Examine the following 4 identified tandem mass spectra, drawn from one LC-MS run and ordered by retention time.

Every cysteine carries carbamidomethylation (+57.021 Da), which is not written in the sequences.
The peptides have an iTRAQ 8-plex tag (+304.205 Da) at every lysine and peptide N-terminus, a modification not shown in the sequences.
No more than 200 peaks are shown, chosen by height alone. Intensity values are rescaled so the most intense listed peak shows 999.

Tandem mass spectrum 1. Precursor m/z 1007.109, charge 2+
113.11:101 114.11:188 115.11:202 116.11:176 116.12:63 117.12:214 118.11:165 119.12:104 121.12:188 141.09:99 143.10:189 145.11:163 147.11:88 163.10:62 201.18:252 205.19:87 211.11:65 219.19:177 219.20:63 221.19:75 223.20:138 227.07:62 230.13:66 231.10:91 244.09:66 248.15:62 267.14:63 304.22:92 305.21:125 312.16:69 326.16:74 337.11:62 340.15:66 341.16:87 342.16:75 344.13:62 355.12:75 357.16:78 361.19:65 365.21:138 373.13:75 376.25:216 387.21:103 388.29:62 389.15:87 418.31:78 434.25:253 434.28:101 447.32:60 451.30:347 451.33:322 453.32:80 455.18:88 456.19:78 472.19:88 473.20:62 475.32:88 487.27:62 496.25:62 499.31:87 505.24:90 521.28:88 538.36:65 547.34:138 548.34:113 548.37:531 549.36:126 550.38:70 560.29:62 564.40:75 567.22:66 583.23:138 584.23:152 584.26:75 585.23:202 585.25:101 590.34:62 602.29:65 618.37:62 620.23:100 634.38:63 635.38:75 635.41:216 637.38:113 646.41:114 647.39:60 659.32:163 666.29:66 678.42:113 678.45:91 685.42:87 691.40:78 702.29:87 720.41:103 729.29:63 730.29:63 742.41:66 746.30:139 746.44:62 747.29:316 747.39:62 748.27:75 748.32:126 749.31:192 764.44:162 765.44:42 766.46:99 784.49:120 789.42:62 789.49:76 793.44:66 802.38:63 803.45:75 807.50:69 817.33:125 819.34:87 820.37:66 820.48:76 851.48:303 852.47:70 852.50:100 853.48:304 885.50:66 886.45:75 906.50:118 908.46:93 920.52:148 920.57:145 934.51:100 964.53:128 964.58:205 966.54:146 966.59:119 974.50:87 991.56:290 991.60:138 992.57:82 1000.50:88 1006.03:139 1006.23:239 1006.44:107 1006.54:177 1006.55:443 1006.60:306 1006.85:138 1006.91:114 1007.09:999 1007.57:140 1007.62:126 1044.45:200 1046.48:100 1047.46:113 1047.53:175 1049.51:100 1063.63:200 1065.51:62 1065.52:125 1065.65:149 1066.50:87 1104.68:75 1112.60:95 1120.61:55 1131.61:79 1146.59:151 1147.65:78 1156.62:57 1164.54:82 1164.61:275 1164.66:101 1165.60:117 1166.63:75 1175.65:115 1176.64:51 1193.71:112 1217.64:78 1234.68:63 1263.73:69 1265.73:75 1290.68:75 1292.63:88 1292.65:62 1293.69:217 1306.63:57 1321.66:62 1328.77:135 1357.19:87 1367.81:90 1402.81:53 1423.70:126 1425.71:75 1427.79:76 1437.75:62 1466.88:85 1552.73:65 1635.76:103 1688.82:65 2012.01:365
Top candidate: EIVSSNPVVVFSK (confidence 0.90)
Elemental formula: C78[13C]14H153N21[15N]2O26 | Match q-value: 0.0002 | Source protein: Glutaredoxin (Ahy_A06g029944, A0A445CUP0)
Labelled peaks: tag reporter 113.11 | tag reporter 114.11 | tag reporter 115.11 | tag reporter 116.11 | tag reporter 116.12 | tag reporter 117.12 | tag reporter 118.11 | tag reporter 119.12 | cleaved tag 305.21 | b1 434.25 | b2 547.34 | b3 646.41 | y3 685.42 | y4-H2O 766.46 | y4 784.49 | b5 820.48 | b6 934.51 | y8 1193.71 | y9-NH3 1263.73 | b10 1328.77 | y11 1466.88

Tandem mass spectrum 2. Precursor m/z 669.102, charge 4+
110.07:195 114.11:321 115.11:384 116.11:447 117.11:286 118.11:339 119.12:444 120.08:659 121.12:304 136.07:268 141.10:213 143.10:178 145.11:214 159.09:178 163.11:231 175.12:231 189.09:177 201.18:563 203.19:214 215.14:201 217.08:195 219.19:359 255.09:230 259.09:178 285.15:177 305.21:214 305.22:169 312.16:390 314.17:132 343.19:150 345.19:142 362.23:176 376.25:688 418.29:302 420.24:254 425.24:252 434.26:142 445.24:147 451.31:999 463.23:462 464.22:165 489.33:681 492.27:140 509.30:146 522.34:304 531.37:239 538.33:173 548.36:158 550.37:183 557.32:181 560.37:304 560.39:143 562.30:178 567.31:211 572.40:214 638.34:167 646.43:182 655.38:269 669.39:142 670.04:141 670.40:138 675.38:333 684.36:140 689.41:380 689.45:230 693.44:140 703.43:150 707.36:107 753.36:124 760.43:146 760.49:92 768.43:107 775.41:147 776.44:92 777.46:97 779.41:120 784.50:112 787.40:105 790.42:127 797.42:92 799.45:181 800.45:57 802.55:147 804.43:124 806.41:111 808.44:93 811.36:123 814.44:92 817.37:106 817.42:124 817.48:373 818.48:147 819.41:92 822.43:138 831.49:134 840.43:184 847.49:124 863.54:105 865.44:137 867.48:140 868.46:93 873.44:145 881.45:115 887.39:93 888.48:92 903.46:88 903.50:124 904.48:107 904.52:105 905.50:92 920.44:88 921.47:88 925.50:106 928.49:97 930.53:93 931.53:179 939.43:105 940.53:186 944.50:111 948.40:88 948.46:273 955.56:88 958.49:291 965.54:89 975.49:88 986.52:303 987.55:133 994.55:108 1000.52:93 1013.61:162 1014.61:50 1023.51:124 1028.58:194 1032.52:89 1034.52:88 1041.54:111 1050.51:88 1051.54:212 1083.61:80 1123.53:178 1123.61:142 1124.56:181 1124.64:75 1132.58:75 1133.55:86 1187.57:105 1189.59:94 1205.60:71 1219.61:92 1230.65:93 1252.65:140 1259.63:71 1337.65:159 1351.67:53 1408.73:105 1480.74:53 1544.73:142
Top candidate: ALAEAGLTVENIHM[Oxidation]VEIVGSGSR (confidence 0.98)
Elemental formula: C107[13C]7H193N32[15N]O38S | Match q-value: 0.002 | Source protein: Uncharacterized protein (Ahy_A07g037359, A0A445CIH8)
Labelled peaks: H immonium 110.07 | tag reporter 114.11 | tag reporter 115.11 | tag reporter 116.11 | tag reporter 117.11 | tag reporter 118.11 | tag reporter 119.12 | tag reporter 121.12 | y1 175.12 | internal LAE 314.17 | b1 376.25 | y5 463.23 | b2 489.33 | b3 560.37 | y6 562.30 | y7 675.38 | b4 689.41 | y8-NH3 787.40 | b6-H2O 799.45 | y8 804.43 | b6 817.48 | b6 isotope 818.48 | y9 903.50 | y10-CH4SO 986.52 | b8-H2O 1013.61 | b8-H2O isotope 1014.61 | y10-H2O 1032.52 | y10 1050.51 | y11 1187.57

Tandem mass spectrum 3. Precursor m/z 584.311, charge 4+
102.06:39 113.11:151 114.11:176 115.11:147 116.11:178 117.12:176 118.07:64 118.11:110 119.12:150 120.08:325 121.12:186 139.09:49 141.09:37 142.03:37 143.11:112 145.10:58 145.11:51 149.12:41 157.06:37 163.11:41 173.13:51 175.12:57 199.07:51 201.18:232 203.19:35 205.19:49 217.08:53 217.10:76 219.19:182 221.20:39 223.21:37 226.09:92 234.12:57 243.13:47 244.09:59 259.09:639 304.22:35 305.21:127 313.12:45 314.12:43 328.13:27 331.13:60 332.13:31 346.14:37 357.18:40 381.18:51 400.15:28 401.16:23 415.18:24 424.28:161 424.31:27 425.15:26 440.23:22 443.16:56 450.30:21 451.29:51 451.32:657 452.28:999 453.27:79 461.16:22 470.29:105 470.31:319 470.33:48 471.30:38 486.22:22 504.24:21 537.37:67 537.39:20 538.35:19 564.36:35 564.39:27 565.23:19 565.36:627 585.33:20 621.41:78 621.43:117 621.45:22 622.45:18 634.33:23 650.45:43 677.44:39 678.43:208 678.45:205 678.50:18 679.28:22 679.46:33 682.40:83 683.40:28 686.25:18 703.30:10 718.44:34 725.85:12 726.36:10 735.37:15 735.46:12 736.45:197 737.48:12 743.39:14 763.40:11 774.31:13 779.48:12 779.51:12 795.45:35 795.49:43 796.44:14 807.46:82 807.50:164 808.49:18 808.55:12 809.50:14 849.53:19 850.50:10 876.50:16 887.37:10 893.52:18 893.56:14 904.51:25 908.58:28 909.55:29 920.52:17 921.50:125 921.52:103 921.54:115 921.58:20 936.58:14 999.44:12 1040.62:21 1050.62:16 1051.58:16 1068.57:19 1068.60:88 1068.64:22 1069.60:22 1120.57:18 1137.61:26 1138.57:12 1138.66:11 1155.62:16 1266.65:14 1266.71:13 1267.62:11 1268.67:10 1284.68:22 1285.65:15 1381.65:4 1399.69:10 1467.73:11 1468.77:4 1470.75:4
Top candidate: FILENFSENSLDGLK (confidence 0.99)
Elemental formula: C92[13C]14H168N24[15N]2O32 | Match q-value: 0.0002
Labelled peaks: tag reporter 113.11 | tag reporter 114.11 | tag reporter 115.11 | tag reporter 116.11 | tag reporter 117.12 | tag reporter 118.11 | tag reporter 119.12 | tag reporter 121.12 | internal SE-H2O 199.07 | internal SE 217.08 | internal EN 244.09 | cleaved tag 305.21 | internal LEN 357.18 | a1 424.28 | y1 451.32 | b1 452.28 | a2 537.37 | y2 564.39 | b2 565.36 | y3 621.43 | a3 650.45 | b3 678.45 | y4-H2O 718.44 | y4 736.45 | b4 807.50 | y5 849.53 | b5-NH3 904.51 | b5 921.54 | y6 936.58 | y7 1050.62 | b6-NH3 1051.58 | b6 1068.60 | b7-H2O 1137.61 | b7 1155.62 | b8-H2O 1266.65 | b8 1284.68 | b10-H2O 1467.73

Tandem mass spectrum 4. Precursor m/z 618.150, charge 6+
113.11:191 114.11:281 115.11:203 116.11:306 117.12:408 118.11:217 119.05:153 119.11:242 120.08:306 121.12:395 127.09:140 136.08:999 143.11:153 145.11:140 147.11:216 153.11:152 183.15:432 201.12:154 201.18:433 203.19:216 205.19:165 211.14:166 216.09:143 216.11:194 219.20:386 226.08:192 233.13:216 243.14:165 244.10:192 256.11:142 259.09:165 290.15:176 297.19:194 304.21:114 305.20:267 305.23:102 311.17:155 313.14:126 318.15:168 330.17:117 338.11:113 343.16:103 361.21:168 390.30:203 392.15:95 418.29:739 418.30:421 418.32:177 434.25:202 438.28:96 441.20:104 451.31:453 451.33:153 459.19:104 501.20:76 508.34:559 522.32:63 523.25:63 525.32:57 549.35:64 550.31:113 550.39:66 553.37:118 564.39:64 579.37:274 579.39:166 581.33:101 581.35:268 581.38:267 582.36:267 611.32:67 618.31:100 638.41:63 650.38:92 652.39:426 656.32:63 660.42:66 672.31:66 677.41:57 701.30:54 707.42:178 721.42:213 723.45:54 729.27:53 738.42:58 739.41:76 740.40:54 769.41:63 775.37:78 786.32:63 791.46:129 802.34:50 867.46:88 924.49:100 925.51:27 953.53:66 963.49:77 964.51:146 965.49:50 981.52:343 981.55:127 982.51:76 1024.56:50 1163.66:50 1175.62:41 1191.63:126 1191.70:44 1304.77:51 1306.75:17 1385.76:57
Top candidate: LYASQGGPIILSQIENEYGNIDGPYGAAGK (confidence 0.90)
Elemental formula: C152[13C]14H259N41[15N]2O52 | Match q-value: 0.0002
Labelled peaks: tag reporter 113.11 | tag reporter 114.11 | tag reporter 115.11 | tag reporter 116.11 | tag reporter 117.12 | tag reporter 118.11 | tag reporter 119.11 | tag reporter 121.12 | Y immonium 136.08 | internal NID 343.16 | a1 390.30 | b1 418.30 | y1 451.31 | y2 508.34 | a2 553.37 | y3 579.37 | b2 581.35 | b3 652.39 | y5 707.42 | b4-H2O 721.42 | b4 739.41 | b6 924.49 | a7 953.53 | b7-NH3 964.51 | b7 981.52 | y8 1024.56 | b10 1304.77

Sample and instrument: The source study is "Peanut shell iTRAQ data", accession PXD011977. Species of origin: Arachis hypogaea. Sample details: run type: fraction series; material: shell; extract: high-pH reversed-phase peptide fraction; itraq channels: mixed treatment conditions. The digestion used trypsin. For these measurements the instrument was TripleTOF 5600.